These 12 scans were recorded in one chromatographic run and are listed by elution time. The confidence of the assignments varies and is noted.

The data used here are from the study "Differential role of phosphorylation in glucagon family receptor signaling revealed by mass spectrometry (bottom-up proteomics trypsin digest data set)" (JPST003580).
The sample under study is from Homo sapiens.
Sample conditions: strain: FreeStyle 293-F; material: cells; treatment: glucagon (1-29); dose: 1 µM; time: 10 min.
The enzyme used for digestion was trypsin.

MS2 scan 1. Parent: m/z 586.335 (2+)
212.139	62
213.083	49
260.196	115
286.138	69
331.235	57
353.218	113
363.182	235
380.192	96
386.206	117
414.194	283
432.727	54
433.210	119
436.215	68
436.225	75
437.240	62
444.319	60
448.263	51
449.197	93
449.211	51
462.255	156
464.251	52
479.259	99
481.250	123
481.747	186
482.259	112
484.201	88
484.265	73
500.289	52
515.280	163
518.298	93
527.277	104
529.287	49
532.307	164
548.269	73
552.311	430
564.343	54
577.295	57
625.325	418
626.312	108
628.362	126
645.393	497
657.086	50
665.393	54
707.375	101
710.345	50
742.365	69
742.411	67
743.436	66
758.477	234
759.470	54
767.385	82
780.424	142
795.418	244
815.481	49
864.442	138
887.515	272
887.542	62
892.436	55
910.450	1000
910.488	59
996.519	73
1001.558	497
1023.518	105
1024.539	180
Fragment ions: -
Candidate sequences: unassigned
Observed mass: 1170.655 Da

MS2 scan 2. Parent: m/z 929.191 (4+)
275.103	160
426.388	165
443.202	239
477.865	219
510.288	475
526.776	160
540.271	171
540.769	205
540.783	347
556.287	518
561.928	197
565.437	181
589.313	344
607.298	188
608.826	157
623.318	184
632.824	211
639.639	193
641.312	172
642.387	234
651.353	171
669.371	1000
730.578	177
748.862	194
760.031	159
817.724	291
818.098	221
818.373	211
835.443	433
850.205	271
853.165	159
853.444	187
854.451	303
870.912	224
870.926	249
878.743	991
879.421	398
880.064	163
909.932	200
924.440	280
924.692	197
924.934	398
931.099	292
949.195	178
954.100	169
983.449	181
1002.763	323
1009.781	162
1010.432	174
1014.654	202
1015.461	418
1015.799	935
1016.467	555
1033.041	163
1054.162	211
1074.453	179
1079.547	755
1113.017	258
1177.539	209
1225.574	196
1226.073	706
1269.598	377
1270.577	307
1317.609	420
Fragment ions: 443.202 is b4, 510.288 is y4, 540.271 is b10²⁺, 540.769 is b10²⁺ 13C, 556.287 is b5, 607.298 is y5-H2O, 623.318 is b12-H2O²⁺, 651.353 is b6-H2O, 669.371 is b6, 748.862 is y14²⁺, 817.724 is y23³⁺, 835.443 is b8-H2O, 853.444 is b8, 909.932 is y17²⁺, 924.692 is parent-H2O⁴⁺, 924.934 is parent-NH3⁴⁺, 983.449 is y28³⁺, 1015.799 is y29³⁺, 1079.547 is b10, 1113.017 is y21²⁺, 1177.539 is y22²⁺, 1226.073 is y23²⁺, 1269.598 is y24²⁺
Candidate sequences:
1. SFAHLLPSPEPSPEGSYVGQHSQ(+0.98)GLGGHYADSYLK (about even, 40%)
2. SFAHLLPSPEPSPEGSYVGQ(+0.98)HSQGLGGHYADSYLK (less likely, 20%)
3. something else (about even, 40%)
Same sequence; the site is what is uncertain.
Observed mass: 3712.735 Da

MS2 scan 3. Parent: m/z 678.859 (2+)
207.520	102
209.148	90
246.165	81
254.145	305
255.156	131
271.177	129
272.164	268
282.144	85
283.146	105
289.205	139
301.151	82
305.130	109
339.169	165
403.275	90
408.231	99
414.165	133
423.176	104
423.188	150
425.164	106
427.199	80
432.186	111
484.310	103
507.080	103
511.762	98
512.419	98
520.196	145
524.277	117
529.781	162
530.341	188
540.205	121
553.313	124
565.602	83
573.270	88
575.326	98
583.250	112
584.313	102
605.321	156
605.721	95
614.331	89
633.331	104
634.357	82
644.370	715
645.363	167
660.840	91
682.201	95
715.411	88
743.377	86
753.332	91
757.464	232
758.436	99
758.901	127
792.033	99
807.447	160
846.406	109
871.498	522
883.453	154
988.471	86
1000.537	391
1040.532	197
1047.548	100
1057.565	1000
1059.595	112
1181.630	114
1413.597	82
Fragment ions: 271.177 is y2-NH3, 272.164 is a2, 282.144 is b2-H2O, 339.169 is b3-H2O, 644.370 is y5, 757.464 is y6, 871.498 is y7, 1000.537 is y8, 1040.532 is y9-NH3, 1057.565 is y9
Candidate sequences:
1. (+57.02)-ELGENLDQILR (about even, 55%)
2. E(+57.02)LGENLDQILR (less likely, 10%)
3. something else (less likely, 35%)
Same sequence; the site is what is uncertain.
Observed mass: 1355.703 Da

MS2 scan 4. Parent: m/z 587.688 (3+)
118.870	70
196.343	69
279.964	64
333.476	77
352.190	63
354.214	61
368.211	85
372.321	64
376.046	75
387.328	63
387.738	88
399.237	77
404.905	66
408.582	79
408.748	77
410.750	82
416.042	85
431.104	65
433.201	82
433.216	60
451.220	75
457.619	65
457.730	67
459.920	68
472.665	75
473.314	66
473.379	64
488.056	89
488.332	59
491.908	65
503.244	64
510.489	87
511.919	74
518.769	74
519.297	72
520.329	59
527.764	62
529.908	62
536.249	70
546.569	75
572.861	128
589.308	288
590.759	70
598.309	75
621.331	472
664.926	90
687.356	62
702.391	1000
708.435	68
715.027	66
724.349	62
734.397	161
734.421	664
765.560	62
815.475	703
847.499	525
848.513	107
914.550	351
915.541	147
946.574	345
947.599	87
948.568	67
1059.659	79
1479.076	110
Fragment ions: 433.201 is y4, 433.216 is b4-H2O, 589.308 is y5, 621.331 is b6, 664.926 is b12²⁺, 702.391 is y6, 734.421 is b7, 815.475 is y7, 847.499 is b8, 914.550 is y8, 946.574 is b9, 1059.659 is b10
Candidate sequences:
1. LAHELGLLVILRPGPY (highly likely, 90%)
Calculated monoisotopic mass: 1760.0349 Da | Bonds covered: 7 of 15 | Observed mass: 1760.042 Da | Specificity: one end was not made by the enzyme

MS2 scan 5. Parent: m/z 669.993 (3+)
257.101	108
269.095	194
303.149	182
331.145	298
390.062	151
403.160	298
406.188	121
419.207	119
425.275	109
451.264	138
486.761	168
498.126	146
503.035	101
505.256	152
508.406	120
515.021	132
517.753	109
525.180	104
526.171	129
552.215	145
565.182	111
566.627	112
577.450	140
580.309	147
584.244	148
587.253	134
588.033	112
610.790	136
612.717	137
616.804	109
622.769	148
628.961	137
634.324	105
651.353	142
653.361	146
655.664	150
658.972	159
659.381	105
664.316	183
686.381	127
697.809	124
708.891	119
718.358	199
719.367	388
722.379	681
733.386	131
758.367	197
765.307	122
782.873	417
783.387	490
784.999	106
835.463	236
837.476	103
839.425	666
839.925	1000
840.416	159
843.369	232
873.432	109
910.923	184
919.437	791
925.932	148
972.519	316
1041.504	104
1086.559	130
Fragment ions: 303.149 is a2, 331.145 is b2, 403.160 is internal-C(+57.02)LE, 451.264 is y3, 486.761 is y8²⁺, 580.309 is y4, 587.253 is b8²⁺, 634.324 is y5-NH3, 651.353 is y5, 664.316 is parent-NH3³⁺, 718.358 is y11²⁺, 722.379 is y6, 782.873 is y12²⁺, 835.463 is y7, 839.425 is y13²⁺, 839.925 is y13²⁺ 13C, 910.923 is y14-NH3²⁺, 919.437 is y14²⁺, 972.519 is y8, 1086.559 is y9
Candidate sequences:
1. (+57.02)-IC(+57.02)LEYWNHLAAELYR (highly likely, 85%)
2. something else (less likely, 15%)
Calculated monoisotopic mass: 2006.9673 Da | Bonds covered: 11 of 14 | Observed mass: 2006.957 Da

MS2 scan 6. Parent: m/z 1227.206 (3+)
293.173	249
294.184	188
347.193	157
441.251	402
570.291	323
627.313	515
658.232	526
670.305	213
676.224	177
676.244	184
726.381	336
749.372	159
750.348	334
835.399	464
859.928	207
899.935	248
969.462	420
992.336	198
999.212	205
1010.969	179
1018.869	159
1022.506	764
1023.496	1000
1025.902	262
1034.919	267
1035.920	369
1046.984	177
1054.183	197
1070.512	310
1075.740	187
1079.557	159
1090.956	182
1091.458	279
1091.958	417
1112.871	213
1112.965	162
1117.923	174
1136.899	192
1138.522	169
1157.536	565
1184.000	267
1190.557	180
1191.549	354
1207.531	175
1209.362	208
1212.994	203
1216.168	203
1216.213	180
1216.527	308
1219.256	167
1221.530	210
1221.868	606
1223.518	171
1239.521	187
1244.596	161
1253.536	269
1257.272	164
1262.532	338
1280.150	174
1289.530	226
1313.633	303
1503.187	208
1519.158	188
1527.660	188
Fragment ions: 294.184 is y2, 441.251 is y3, 570.291 is y4, 627.313 is y5, 658.232 is b6-H2O, 676.244 is b6, 726.381 is y6, 750.348 is y14²⁺, 835.399 is y16²⁺, 969.462 is y8, 992.336 is b9, 1022.506 is y19²⁺, 1070.512 is y9, 1157.536 is y10, 1221.530 is parent-NH3³⁺, 1221.868 is parent-NH3³⁺ 13C, 1313.633 is y12
Candidate sequences:
1. (+57.02)-TDADSESDNSDNNTIFVQGLGEGVSTDQVGEFFK (less likely, 25%)
2. something else (more likely than not, 75%)
Observed mass: 3678.596 Da

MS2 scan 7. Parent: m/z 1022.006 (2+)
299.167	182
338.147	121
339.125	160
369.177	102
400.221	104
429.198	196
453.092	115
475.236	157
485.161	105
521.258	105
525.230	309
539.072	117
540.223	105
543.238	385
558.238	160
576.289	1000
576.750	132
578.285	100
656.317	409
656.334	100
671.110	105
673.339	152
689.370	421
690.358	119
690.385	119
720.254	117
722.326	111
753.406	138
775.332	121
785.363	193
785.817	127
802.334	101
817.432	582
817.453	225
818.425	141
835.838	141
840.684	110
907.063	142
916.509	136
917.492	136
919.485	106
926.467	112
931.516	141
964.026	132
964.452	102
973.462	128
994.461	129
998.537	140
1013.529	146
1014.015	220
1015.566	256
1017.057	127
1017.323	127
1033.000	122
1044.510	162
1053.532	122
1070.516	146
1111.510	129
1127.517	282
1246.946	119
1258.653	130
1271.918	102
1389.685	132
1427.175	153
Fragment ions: 299.167 is b3, 429.198 is internal-LAED, 475.236 is y3, 525.230 is b5-H2O, 543.238 is b5, 576.289 is y4, 656.317 is b6, 689.370 is y5, 785.363 is b7, 817.432 is y6, 916.509 is y7, 998.537 is y8-NH3, 1015.566 is y8, 1127.517 is b10, 1258.653 is y10
Candidate sequences:
1. (+57.02)-GLAEDIENEVVQITWNR (more likely than not, 75%)
2. something else (less likely, 25%)
Observed mass: 2041.997 Da

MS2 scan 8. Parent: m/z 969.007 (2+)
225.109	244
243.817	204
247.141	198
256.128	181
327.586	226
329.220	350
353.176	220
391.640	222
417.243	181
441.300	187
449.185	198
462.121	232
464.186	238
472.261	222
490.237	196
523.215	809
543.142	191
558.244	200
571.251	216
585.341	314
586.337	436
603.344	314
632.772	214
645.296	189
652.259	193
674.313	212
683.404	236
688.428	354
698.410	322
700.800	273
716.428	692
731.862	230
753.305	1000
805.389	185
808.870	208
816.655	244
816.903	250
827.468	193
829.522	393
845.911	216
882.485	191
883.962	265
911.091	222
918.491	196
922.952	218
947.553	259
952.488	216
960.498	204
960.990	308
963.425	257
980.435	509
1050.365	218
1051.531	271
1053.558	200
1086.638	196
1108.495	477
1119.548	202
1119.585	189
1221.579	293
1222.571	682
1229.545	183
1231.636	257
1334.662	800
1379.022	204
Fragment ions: 523.215 is y4, 585.341 is b5-H2O, 603.344 is b5, 652.259 is y5, 698.410 is b6-H2O, 716.428 is b6, 731.862 is y12²⁺, 753.305 is y6, 805.389 is y13²⁺, 829.522 is b7, 918.491 is y15²⁺, 960.498 is parent-NH3²⁺, 963.425 is y8-NH3, 980.435 is y8, 1108.495 is y9, 1221.579 is y10, 1334.662 is y11
Candidate sequences:
1. TLLFQLLQQVTEC(+57.02)DTK (almost certain, 99%)
Calculated monoisotopic mass: 1935.9976 Da | Bonds covered: 10 of 15 | Observed mass: 1935.999 Da | Specificity: one end was not made by the enzyme

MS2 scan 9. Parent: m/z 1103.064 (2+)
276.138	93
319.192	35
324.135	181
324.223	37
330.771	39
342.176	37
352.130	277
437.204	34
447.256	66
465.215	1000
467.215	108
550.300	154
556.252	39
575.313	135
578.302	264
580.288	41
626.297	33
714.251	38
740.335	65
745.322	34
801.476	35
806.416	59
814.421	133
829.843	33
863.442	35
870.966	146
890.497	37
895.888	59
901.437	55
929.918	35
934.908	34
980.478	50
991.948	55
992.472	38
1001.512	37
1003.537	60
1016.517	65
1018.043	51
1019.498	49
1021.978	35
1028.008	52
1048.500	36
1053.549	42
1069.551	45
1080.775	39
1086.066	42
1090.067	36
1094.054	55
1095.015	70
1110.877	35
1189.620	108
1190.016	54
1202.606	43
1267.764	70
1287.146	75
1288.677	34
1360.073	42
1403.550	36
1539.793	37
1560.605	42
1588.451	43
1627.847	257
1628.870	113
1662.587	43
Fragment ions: 319.192 is y3, 324.135 is a2, 342.176 is internal-NQV, 352.130 is b2, 447.256 is y4, 465.215 is b3, 575.313 is y5, 578.302 is b4, 740.335 is internal-PNQVWD, 801.476 is y7, 814.421 is y14²⁺, 870.966 is y15²⁺, 1003.537 is y9, 1016.517 is b8, 1094.054 is parent-H2O²⁺, 1189.620 is y10, 1202.606 is b9, 1288.677 is y11, 1627.847 is y14
Candidate sequences:
1. (+57.02)-YMLLPNQVWDSIIQQATK (more likely than not, 75%)
2. something else (less likely, 25%)
Observed mass: 2204.113 Da

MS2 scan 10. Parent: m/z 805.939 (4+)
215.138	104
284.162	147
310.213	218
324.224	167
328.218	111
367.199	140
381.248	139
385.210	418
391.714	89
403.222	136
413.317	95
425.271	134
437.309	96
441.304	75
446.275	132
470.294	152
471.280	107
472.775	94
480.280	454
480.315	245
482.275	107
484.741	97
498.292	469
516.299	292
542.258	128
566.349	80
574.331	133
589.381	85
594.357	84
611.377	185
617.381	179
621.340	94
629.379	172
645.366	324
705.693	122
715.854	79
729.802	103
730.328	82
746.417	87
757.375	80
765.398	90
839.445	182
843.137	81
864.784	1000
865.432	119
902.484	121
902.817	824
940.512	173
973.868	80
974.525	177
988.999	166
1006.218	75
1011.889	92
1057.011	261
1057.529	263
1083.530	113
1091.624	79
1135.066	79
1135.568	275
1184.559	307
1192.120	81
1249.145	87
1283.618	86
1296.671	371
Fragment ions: 215.138 is internal-TL, 284.162 is b3-H2O, 324.224 is internal-LIP, 381.248 is internal-PLLG, 385.210 is b4-H2O, 403.222 is b4, 425.271 is internal-TLIP, 437.309 is internal-LIPL, 441.304 is internal-LTLI, 446.275 is y4, 480.315 is internal-PLLGV, 484.741 is y8²⁺, 498.292 is b5-H2O, 516.299 is b5, 542.258 is y9²⁺, 574.331 is y5, 611.377 is b6-H2O, 629.379 is b6, 645.366 is y6, 715.854 is y12²⁺, 839.445 is y7, 864.784 is y23³⁺, 865.432 is y15-H2O²⁺, 902.484 is y24³⁺, 973.868 is y26³⁺, 1057.011 is y18²⁺, 1083.530 is y9, 1135.066 is y20²⁺, 1184.559 is y10, 1283.618 is y11, 1296.671 is y23²⁺
Candidate sequences:
1. STLTLIPLLGVHEVVFAFVTDEH(+57.02)AQGTLR (more likely than not, 65%)
2. STLTLIPLLGVHEVVFAFVTDE(+57.02)HAQGTLR (less likely, 5%)
3. something else (less likely, 30%)
Same sequence; the site is what is uncertain.
Observed mass: 3219.727 Da

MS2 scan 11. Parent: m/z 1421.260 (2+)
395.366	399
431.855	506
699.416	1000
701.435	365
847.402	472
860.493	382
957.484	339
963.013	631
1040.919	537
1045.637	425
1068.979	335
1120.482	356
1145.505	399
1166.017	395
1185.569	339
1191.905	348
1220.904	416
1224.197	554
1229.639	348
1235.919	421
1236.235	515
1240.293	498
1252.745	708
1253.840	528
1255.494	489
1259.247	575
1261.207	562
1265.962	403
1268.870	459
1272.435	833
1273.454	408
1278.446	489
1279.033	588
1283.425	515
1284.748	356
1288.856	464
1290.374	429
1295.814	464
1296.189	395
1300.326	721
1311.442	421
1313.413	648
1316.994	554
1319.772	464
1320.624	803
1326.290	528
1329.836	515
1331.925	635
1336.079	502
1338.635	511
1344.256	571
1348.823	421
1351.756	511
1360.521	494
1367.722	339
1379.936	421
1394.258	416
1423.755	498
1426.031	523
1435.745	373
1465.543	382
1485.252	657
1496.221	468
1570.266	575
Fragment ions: -
Candidate sequences: no reliable match
Observed mass: 2840.505 Da

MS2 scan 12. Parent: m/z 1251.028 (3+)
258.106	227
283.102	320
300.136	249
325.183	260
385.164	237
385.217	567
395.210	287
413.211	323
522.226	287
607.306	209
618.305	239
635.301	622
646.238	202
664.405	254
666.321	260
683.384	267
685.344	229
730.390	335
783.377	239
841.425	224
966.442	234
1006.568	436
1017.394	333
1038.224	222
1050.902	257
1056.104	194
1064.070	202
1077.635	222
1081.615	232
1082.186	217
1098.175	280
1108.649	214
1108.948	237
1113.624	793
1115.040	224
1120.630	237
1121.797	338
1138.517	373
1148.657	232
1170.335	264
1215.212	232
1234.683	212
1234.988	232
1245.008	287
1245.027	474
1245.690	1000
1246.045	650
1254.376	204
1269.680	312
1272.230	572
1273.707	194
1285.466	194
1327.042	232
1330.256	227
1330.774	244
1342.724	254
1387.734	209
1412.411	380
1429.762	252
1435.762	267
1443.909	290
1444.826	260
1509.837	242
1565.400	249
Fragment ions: 283.102 is b2-NH3, 300.136 is b2, 385.217 is a3, 395.210 is b3-H2O, 413.211 is b3, 1006.568 is y17²⁺, 1056.104 is y18²⁺, 1113.624 is y29³⁺, 1120.630 is y19-H2O²⁺, 1245.027 is parent-H2O³⁺, 1272.230 is y22²⁺
Candidate sequences:
1. (+57.02)-QNLPNLMNLIATIFVFAVVIYFQGFRVDLPIK (less likely, 30%)
2. something else (more likely than not, 70%)
Observed mass: 3750.062 Da